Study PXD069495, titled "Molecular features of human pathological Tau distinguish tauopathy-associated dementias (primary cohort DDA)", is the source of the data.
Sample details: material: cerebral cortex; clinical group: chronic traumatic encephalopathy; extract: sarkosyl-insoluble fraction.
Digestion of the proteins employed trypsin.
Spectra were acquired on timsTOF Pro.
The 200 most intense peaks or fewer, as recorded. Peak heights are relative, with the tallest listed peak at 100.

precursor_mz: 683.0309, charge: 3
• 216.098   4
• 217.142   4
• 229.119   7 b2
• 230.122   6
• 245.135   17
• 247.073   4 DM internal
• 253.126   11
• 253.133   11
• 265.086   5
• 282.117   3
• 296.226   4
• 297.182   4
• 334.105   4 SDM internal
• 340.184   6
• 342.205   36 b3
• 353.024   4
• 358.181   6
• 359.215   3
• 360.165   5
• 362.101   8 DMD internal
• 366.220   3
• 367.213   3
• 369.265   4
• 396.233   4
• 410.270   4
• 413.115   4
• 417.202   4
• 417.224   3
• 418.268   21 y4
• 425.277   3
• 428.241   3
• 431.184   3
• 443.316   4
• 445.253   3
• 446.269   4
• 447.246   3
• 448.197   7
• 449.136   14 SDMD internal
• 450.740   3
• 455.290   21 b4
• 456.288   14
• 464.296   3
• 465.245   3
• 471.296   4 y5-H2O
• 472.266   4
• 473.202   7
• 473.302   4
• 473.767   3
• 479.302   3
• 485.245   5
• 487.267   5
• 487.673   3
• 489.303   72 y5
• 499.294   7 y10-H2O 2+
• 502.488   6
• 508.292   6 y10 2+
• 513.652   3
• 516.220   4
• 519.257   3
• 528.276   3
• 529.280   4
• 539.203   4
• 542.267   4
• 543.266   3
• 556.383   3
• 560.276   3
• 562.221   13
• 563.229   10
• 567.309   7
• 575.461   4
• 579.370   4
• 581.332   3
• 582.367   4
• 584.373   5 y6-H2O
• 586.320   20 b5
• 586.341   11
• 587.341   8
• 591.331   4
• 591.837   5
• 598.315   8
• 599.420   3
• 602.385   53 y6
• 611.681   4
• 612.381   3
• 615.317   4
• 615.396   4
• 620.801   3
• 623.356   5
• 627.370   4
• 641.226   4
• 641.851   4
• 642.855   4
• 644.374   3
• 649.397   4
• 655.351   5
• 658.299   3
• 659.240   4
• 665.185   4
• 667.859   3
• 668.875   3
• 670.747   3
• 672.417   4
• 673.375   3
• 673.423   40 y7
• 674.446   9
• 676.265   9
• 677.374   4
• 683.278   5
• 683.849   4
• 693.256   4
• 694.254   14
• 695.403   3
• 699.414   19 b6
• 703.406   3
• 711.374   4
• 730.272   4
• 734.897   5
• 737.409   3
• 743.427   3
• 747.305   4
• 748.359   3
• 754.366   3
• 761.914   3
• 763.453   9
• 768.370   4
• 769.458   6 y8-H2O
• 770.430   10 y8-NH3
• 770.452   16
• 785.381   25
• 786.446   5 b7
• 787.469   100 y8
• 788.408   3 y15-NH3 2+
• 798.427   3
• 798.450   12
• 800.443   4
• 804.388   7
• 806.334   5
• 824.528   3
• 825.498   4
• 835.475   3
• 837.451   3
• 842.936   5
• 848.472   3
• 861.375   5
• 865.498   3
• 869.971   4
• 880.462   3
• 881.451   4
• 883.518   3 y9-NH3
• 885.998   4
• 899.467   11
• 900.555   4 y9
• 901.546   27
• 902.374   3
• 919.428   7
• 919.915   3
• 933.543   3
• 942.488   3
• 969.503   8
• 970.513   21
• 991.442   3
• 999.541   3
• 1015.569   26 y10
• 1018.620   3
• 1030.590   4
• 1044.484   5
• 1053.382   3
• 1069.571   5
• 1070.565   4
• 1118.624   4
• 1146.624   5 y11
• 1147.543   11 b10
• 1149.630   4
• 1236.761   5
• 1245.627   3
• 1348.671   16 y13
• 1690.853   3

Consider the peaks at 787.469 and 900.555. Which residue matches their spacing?
With a residue mass of 113.084, leucine or isoleucine (L/I) matches the gap of 113.086.

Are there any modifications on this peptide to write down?
No, nothing to report.

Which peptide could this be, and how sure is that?
  DILLMLSDMDINAIAGTLK	99%

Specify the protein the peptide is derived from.
Active breakpoint cluster region-related protein (ABR, Q12979), residues 704 to 722.

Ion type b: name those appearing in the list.
b2, b3, b4, b5, b6, b7 and b10.

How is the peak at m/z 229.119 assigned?
m/z 229.119 is identified as b2, representing the first 2 residues (DI), charge 1+.

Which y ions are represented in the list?
y4, y5, y6, y7, y8, y9, y10, y11 and y13.